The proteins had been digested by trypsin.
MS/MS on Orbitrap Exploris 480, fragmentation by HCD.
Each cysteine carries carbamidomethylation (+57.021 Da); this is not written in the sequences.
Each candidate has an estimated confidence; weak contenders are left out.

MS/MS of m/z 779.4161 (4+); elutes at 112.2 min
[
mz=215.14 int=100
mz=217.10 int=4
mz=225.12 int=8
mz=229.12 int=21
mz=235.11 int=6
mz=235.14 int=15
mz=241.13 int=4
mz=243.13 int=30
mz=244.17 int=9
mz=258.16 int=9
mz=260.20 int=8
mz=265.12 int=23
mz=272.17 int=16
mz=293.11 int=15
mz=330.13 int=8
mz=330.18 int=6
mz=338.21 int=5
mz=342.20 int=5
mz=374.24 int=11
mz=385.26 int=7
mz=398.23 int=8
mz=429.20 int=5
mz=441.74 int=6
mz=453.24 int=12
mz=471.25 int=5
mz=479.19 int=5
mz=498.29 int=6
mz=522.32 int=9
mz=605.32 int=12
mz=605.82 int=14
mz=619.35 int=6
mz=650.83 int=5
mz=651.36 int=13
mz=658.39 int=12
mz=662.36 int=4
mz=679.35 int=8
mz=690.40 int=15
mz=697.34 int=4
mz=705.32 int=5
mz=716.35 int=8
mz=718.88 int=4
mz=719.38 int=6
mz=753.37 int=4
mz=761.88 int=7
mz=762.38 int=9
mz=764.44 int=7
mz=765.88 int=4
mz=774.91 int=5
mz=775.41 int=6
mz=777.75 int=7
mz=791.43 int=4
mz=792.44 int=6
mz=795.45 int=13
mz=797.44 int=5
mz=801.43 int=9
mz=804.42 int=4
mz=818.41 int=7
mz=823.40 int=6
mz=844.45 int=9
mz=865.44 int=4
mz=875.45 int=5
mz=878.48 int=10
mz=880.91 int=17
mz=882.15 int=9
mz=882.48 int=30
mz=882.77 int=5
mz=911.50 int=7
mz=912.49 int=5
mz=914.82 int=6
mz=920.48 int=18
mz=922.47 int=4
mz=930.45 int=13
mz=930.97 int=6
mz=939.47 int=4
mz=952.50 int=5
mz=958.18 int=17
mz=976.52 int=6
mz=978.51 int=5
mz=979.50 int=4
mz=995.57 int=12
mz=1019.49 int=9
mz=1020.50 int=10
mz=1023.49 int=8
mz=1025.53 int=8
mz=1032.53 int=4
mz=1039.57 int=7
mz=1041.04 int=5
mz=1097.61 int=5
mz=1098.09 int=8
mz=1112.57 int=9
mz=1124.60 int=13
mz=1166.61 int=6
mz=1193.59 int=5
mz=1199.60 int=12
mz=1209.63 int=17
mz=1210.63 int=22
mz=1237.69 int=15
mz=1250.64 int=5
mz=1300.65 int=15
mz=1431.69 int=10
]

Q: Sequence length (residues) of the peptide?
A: 27 residues long.

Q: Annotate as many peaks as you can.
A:
a2	215.14
b2-H2O	225.12
internal-ID	229.12
b2	243.13
y2	260.20
b3-H2O	338.21
internal-IID	342.20
y3	374.24
y7^2	398.23
internal-DLEA	429.20
y8^2	441.74
b4-H2O	453.24
b4	471.25
y9^2	498.29
y11^2	619.35
y17^3	651.36
y6	658.39
y25^4	718.88
prec-H2O^4	774.91
y20^3	777.75
y7	795.45
y14^2	797.44
y21^3	801.43
b14^2	818.41
y22^3	844.45
y8-NH3	865.44
y23^3	882.15
y8	882.48
y16^2	912.49
y24^3	920.48
b16-NH3^2	930.97
b16^2	939.47
b25^3	952.50
y25^3	958.18
y17^2	976.52
y9	995.57
y18-NH3^2	1032.53
y18^2	1041.04
y10	1124.60
y11	1237.69

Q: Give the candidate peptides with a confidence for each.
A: EIIDLEAHLEKTENEILELSHNAVNLK
Assignment confidence: 99%
Looks chimeric with: YEWVDDVMTCQFLEHLPR/3 at m/z 780.03, with y2 272.17, b2 293.11, y3 385.26, y4 522.32, y6 764.44, y8 1039.57, y9 1199.60, y10 1300.65, y11 1431.69